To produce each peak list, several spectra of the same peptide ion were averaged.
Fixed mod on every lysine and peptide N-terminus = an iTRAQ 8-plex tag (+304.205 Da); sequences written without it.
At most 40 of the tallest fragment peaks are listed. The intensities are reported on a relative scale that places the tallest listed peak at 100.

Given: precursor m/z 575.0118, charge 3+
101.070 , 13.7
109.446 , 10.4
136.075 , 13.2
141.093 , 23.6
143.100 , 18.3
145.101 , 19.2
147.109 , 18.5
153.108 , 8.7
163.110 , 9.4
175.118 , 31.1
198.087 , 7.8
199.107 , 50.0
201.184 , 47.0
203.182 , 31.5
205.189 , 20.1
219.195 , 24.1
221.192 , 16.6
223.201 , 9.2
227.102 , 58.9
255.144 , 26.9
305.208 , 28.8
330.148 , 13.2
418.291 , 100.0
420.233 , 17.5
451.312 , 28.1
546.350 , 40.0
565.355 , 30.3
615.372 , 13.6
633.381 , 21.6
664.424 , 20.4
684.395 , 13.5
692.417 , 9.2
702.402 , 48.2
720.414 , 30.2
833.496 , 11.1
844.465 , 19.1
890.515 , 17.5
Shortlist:
1. LQSSIPEVNK (0.50)
2. LQSSLPEVNK (0.50)
Peak assignments under the best match:
| m/z | ion |
|---|---|
| 451.31 | y1 |
| 565.36 | y2 |
| 664.42 | y3 |
| 890.52 | y5 |
| 418.29 | b1 |
| 546.35 | b2 |
| 633.38 | b3 |
| 720.41 | b4 |
| 833.50 | b5 |
| 615.37 | b3-H2O |
| 702.40 | b4-H2O |
| 692.42 | a4 |
| 101.07 | imm Q |
| 305.21 | tag ion |

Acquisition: Origin (species): Arabidopsis thaliana. These are HCD spectra.